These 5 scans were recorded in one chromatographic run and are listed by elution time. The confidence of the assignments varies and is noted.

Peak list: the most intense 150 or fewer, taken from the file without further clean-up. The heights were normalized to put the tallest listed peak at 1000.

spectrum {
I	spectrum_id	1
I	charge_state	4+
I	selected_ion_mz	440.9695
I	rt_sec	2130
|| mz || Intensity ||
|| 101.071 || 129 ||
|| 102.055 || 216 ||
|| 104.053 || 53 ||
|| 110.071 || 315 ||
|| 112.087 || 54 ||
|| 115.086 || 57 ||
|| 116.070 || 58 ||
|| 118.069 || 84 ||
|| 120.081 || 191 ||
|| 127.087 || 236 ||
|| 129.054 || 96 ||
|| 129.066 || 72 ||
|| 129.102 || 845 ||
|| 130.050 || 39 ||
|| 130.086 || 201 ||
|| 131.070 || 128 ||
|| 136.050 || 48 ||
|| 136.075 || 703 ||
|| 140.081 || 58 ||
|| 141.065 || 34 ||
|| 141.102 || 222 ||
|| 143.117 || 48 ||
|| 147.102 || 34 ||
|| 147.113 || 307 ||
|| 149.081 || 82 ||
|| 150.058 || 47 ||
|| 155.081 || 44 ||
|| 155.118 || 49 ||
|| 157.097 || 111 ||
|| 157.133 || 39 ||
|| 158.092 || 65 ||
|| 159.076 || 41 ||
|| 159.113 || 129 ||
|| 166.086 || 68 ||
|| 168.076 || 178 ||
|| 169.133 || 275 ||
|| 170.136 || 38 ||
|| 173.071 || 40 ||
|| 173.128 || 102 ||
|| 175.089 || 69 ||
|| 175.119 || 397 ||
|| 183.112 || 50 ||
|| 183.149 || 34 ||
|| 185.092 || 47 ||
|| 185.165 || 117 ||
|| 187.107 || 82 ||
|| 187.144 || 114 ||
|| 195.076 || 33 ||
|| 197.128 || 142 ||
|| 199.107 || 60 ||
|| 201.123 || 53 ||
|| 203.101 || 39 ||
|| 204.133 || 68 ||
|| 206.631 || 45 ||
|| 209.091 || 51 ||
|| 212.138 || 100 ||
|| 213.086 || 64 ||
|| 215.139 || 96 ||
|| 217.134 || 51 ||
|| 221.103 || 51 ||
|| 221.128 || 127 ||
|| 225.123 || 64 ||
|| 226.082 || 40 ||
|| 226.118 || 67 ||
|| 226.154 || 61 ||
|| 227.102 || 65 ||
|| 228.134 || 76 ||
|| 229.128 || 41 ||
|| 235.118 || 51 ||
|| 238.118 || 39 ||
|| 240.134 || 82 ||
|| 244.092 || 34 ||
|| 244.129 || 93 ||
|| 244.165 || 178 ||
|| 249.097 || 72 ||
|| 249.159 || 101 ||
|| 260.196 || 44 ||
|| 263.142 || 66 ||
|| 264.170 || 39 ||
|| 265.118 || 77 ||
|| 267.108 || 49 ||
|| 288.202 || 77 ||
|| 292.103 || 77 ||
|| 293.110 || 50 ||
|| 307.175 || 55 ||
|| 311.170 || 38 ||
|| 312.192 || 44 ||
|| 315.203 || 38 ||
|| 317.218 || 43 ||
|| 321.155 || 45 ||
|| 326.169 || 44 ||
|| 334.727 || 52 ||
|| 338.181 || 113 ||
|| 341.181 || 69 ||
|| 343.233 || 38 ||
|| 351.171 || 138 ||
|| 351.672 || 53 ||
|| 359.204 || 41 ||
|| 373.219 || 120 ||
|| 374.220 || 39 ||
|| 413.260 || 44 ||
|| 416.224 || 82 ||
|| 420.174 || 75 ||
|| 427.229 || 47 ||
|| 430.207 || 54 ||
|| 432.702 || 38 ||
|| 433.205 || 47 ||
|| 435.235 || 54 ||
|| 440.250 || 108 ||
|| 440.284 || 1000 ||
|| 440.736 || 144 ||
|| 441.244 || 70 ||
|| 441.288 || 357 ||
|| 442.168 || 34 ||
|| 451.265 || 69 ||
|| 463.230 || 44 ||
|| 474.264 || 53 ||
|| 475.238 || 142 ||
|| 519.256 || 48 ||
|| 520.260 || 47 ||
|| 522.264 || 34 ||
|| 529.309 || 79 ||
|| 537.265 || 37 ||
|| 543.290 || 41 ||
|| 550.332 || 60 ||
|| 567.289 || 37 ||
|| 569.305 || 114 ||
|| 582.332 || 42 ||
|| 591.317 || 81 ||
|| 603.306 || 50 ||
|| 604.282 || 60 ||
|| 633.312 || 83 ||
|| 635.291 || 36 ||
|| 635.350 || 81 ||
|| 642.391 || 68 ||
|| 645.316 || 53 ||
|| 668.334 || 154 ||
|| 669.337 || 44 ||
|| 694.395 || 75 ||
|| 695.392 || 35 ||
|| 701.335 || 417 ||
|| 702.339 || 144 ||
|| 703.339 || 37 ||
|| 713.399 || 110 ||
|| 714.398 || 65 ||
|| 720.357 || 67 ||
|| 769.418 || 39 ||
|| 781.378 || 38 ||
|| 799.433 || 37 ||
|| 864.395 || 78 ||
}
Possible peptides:
- KDPVNETLYPEHYR [near certain, 99%]
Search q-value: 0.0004
Matched peaks: 175.119: y1 +R | 338.181: y2 +Y | 475.238: y3 +H | 604.282: y4 +E | 701.335: y5 +P | 351.171: y5++ | 864.395: y6 +Y | 432.702: y6++ | 244.129: b2 +KD | 341.181: b3 +P | 158.092: y1-NH3 | 321.155: y2-NH3 | 226.118: b2-H2O | 227.102: b2-NH3 | 537.265: b5-NH3 | 311.170: int PVN | 102.055: Imm-E | 110.071: Imm-H | 112.087: Imm-R-NH3 | 136.075: Imm-Y | 351.672: y5++ isotope | 702.339: y5 isotope | 703.339: y5 2nd isotope

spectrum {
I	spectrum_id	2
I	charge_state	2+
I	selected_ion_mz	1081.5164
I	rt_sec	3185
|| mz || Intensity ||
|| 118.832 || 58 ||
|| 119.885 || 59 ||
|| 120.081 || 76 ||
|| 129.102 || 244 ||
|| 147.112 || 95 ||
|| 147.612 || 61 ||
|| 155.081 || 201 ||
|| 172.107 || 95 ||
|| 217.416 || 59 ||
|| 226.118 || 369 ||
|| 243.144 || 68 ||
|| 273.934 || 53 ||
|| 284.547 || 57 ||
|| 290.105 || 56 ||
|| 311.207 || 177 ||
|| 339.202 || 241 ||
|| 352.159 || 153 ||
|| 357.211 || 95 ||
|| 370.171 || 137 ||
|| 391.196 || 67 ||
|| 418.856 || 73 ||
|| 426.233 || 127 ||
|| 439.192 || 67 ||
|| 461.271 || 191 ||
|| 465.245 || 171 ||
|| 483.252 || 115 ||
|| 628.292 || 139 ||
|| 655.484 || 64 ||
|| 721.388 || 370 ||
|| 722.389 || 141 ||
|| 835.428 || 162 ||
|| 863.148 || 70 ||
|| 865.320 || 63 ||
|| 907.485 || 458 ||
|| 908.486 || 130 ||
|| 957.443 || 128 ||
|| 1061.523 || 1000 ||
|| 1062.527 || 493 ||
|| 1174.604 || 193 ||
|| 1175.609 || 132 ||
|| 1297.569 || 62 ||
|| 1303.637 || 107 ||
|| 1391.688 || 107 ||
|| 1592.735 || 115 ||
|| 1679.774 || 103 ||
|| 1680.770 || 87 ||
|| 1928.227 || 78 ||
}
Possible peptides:
- GSPGALSSDSELPENPYSQVK [near certain, 99%]
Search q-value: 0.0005
Matched peaks: 147.112: y1 +K | 461.271: y4 +SQV | 721.388: y6 +PY | 835.428: y7 +N | 1061.523: y9 +PE | 1174.604: y10 +L | 1303.637: y11 +E | 1592.735: y14 +SDS | 1679.774: y15 +S | 370.171: b5 | 483.252: b6 +L | 129.102: y1-H2O | 357.211: y3-NH3 | 352.159: b5-H2O | 465.245: b6-H2O | 155.081: int PG | 226.118: int PGA | 339.202: int PGAL | 426.233: int PGALS | 722.389: y6 isotope | 1062.527: y9 isotope | 1175.609: y10 isotope | 1680.770: y15 isotope

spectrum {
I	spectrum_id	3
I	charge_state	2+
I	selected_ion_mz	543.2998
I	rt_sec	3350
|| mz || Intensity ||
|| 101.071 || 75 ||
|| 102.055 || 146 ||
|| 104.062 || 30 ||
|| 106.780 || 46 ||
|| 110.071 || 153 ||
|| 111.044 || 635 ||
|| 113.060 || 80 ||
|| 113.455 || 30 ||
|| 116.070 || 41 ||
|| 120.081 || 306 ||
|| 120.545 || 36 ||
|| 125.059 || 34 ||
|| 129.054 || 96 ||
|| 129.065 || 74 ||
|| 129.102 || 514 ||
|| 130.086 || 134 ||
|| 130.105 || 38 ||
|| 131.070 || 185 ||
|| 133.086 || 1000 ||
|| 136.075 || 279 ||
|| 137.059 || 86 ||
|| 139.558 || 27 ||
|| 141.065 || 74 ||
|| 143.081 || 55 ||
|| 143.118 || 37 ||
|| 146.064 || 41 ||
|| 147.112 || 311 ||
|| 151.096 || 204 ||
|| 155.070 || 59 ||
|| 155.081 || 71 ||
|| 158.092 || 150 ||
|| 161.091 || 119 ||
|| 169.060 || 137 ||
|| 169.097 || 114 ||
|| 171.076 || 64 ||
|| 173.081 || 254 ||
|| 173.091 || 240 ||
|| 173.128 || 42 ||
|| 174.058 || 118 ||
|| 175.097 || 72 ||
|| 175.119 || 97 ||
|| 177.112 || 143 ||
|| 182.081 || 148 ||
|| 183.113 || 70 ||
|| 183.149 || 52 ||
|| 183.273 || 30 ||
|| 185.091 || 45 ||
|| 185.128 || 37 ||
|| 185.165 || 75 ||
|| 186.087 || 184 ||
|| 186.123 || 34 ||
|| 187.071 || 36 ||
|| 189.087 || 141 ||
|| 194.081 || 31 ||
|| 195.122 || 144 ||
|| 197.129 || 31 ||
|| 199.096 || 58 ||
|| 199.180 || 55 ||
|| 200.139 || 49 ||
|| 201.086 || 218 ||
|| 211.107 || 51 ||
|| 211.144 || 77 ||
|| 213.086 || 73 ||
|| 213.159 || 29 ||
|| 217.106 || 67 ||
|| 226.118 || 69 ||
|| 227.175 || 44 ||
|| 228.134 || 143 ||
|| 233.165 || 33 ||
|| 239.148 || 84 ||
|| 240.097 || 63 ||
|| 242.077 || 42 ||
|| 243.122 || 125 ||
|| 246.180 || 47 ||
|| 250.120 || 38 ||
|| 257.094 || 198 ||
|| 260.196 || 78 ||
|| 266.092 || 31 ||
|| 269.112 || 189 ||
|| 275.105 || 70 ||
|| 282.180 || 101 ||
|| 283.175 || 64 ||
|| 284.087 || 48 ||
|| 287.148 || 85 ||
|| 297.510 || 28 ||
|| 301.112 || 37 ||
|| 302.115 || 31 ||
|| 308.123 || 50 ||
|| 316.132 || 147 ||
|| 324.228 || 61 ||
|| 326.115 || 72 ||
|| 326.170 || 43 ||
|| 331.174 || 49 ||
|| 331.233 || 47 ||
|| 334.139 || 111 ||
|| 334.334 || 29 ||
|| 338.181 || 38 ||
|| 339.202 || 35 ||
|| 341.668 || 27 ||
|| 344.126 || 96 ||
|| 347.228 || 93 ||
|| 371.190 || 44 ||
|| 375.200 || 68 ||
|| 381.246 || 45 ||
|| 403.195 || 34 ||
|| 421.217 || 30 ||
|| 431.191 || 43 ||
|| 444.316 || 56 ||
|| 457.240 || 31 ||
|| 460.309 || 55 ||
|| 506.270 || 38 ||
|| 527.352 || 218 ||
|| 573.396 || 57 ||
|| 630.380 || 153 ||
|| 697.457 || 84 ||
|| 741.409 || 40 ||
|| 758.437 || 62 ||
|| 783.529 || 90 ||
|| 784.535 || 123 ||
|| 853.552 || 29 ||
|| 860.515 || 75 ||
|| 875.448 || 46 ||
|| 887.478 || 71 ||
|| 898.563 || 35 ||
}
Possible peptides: not identified
Some peaks fit a peptide that may have been co-isolated: NADPILISLK/2 at m/z 542.32, with 147.112: y1 | 186.087: b2 | 260.196: y2 | 301.112: b3 | 347.228: y3 | 573.396: y5 | 783.529: y7 | 898.563: y8

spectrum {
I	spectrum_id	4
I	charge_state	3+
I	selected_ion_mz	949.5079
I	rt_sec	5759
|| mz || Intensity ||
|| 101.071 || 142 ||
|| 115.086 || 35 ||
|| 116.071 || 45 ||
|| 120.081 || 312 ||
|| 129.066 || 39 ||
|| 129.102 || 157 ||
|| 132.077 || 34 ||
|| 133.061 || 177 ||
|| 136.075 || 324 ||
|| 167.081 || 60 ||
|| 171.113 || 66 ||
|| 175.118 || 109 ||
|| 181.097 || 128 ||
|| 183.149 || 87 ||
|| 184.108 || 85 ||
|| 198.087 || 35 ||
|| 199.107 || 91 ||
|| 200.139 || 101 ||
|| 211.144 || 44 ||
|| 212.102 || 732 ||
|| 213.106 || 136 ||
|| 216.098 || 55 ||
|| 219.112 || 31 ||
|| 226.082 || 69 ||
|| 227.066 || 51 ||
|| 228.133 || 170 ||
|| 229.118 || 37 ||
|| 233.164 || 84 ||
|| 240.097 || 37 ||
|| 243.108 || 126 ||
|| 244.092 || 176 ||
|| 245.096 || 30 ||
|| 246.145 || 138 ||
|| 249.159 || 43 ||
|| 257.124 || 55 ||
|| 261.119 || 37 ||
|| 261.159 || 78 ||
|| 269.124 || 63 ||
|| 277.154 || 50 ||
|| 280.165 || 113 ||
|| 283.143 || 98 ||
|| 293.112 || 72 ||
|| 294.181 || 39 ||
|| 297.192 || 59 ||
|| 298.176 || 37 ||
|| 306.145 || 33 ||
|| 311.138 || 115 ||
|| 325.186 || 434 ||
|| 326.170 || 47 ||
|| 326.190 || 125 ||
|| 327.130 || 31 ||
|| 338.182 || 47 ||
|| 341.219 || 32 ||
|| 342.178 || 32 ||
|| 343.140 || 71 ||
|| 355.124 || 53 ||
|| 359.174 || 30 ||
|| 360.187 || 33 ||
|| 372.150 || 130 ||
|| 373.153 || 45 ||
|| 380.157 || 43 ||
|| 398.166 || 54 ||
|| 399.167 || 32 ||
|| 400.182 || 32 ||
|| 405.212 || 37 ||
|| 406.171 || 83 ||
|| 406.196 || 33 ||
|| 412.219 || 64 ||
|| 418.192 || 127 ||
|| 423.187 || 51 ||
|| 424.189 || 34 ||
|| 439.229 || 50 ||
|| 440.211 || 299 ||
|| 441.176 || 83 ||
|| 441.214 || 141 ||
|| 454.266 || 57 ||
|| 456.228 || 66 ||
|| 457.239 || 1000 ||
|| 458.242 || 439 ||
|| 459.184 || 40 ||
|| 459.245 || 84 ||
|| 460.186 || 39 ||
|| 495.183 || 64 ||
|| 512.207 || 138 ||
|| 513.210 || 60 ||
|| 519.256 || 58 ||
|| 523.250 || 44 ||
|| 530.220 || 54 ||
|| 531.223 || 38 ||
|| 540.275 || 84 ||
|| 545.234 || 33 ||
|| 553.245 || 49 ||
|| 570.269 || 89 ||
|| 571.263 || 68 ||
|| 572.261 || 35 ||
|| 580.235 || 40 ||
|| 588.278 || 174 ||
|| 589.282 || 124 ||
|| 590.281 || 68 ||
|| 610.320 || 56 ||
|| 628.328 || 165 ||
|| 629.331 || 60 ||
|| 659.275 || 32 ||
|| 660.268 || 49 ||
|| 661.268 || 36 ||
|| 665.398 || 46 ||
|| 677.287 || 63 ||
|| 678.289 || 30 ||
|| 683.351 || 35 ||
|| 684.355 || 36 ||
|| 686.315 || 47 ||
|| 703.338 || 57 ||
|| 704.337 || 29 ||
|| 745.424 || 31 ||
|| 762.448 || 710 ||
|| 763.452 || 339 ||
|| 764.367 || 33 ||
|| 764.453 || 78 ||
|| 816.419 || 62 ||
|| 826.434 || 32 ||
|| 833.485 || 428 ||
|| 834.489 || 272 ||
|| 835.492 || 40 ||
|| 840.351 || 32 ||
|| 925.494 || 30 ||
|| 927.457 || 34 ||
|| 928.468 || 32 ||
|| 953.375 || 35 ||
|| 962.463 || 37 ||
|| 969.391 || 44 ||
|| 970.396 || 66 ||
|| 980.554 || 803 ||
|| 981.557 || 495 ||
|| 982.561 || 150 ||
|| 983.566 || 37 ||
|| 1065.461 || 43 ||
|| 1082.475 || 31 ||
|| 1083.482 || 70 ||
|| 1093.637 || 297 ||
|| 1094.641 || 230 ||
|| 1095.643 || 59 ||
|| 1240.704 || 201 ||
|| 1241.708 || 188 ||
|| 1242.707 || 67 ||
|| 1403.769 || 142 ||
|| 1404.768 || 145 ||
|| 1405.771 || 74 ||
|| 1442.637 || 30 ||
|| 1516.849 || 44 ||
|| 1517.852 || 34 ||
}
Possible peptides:
- SSKDPLPTVNQYLYFLFAPTLIYR [near certain, 99%]
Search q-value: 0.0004
Matched peaks: 175.118: y1 +R | 338.182: y2 +Y | 665.398: y5 +TLI | 762.448: y6 +P | 833.485: y7 +A | 980.554: y8 +F | 1093.637: y9 +L | 1240.704: y10 +F | 1403.769: y11 +Y | 1516.849: y12 +L | 418.192: b4 | 628.328: b6 +PL | 826.434: b8 +PT | 925.494: b9 +V | 745.424: y6-NH3 | 400.182: b4-H2O | 610.320: b6-H2O | 280.165: int PTV-H2O | 298.176: int PTV | 326.170: int DPL | 342.178: int VNQ | 405.212: int QYL | 406.171: int NQY | 412.219: int PTVN | 454.266: int KDPL | 519.256: int NQYL | 540.275: int PTVNQ | 703.338: int PTVNQY | 101.071: Imm-Q | 120.081: Imm-F | 136.075: Imm-Y | 629.331: b6 isotope | 704.337: int PTVNQY isotope | 763.452: y6 isotope | 764.453: y6 2nd isotope | 834.489: y7 isotope | 835.492: y7 2nd isotope | 981.557: y8 isotope | 982.561: y8 2nd isotope | 983.566: y8 3rd isotope | 1094.641: y9 isotope | 1095.643: y9 2nd isotope | 1241.708: y10 isotope | 1242.707: y10 2nd isotope | 1404.768: y11 isotope | 1405.771: y11 2nd isotope | 1517.852: y12 isotope

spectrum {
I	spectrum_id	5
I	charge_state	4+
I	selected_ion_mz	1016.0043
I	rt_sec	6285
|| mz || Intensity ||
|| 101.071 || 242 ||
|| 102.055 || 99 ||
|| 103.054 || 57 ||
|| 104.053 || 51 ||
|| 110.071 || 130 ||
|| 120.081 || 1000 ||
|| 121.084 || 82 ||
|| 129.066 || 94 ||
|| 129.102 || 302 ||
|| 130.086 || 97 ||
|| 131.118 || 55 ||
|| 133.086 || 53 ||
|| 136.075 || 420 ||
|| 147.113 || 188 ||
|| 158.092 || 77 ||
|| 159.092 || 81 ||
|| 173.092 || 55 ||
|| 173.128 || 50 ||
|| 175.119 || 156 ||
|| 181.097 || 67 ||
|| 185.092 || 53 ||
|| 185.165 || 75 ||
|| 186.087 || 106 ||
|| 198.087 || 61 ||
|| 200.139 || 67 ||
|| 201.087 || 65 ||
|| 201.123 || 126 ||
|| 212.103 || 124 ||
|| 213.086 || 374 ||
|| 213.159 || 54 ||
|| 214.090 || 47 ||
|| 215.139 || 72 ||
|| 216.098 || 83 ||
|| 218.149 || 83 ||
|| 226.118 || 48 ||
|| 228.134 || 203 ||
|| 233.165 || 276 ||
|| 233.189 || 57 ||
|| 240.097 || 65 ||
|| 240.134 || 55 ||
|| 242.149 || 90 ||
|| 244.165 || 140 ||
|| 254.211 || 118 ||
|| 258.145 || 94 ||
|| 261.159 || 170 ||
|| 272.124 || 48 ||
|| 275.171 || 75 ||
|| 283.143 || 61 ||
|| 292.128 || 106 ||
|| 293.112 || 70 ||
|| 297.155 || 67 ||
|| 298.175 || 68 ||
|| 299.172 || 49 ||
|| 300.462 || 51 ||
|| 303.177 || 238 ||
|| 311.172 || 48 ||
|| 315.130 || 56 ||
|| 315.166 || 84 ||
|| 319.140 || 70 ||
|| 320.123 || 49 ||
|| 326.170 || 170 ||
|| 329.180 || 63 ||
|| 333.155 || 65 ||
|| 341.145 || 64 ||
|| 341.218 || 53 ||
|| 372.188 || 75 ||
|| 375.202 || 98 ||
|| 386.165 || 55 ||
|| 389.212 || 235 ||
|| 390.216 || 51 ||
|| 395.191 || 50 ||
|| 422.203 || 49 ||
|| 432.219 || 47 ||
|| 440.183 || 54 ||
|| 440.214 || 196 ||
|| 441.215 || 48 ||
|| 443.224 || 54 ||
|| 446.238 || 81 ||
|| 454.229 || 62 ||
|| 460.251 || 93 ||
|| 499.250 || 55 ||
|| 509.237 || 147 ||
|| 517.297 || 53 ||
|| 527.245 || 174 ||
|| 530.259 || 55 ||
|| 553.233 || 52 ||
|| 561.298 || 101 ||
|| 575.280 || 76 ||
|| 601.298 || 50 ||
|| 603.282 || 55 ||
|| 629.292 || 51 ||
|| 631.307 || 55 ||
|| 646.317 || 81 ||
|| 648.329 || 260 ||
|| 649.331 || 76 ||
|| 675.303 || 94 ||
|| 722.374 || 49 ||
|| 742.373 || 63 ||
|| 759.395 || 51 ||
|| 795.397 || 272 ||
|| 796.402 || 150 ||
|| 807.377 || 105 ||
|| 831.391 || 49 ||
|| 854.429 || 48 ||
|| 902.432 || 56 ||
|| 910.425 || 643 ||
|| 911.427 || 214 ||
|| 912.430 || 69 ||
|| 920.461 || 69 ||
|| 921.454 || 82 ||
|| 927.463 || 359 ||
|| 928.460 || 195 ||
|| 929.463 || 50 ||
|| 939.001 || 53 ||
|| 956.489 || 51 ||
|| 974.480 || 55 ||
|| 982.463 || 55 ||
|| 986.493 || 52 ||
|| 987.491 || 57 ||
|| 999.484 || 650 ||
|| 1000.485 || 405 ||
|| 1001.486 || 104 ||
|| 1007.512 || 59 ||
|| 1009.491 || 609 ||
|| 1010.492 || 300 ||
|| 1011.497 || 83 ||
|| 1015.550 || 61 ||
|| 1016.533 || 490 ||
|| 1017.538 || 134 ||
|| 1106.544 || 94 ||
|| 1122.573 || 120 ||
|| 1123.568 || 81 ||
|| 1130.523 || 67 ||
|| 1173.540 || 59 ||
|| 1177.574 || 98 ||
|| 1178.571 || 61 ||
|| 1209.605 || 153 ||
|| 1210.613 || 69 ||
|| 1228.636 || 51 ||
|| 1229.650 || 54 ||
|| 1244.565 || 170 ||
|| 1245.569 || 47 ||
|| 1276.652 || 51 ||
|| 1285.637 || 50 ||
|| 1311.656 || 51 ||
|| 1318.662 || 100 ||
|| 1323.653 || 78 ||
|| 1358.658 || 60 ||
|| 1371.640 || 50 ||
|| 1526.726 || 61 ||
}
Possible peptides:
- FLNAEALQSYVAWLRDM[+15.9949]FLQPDLNSLVDFSTANQK [near certain, 98%]
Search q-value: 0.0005
Matched peaks: 147.113: y1 +K | 275.171: y2 +Q | 389.212: y3 +N | 460.251: y4 +A | 561.298: y5 +T | 648.329: y6 +S | 795.397: y7 +F | 910.425: y8 +D | 1009.491: y9 +V | 1122.573: y10 +L | 1209.605: y11 +S | 1323.653: y12 +N | 261.159: b2 +FL | 375.202: b3 +N | 446.238: b4 +A | 575.280: b5 +E | 646.317: b6 +A | 759.395: b7 +L | 129.102: y1-H2O | 130.086: y1-NH3 | 258.145: y2-NH3 | 372.188: y3-NH3 | 443.224: y4-NH3 | 631.307: y6-NH3 | 629.292: b6-NH3 | 742.373: b7-NH3 | 956.489: b9-H2O | 233.165: a2 | 158.092: int NA-CO | 173.092: int TA | 173.128: int SL-CO | 185.092: int PD-CO | 185.165: int LV-CO | 186.087: int NA | 198.087: int QS-H2O | 200.139: int LN-CO | 201.087: int AE | 201.123: int SL | 213.086: int PD | 213.159: int LV | 216.098: int QS | 226.118: int QP | 228.134: int LN | 242.149: int LQ | 272.124: int AEA | 297.155: int LNS-H2O | 299.172: int LNA | 311.172: int LQS-H2O | 315.130: int NAE | 315.166: int LNS | 326.170: int PDL | 329.180: int LQS | 341.145: int QPD | 386.165: int NAEA | 440.214: int PDLN | 454.229: int LQPD | 527.245: int PDLNS | 101.071: Imm-Q | 102.055: Imm-E | 104.053: Imm-M | 120.081: Imm-F | 136.075: Imm-Y | 159.092: Imm-W | 121.084: Imm-F isotope | 214.090: int PD isotope | 390.216: y3 isotope | 441.215: int PDLN isotope | 649.331: y6 isotope | 796.402: y7 isotope | 911.427: y8 isotope | 912.430: y8 2nd isotope | 1010.492: y9 isotope | 1011.497: y9 2nd isotope | 1123.568: y10 isotope | 1210.613: y11 isotope

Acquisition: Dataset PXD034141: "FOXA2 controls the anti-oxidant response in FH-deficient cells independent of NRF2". Sample source (organism): Mus musculus. Conditions of this sample: strain: Fh1fl/fl cell line; material: cells; genotype: wild type (Fh1 floxed); time: 48 hours culture; extract: RIME immunoprecipitation, on-bead tryptic digest. Digestion of the proteins employed trypsin. The instrument in this experiment was Q Exactive HF; ions were fragmented by HCD.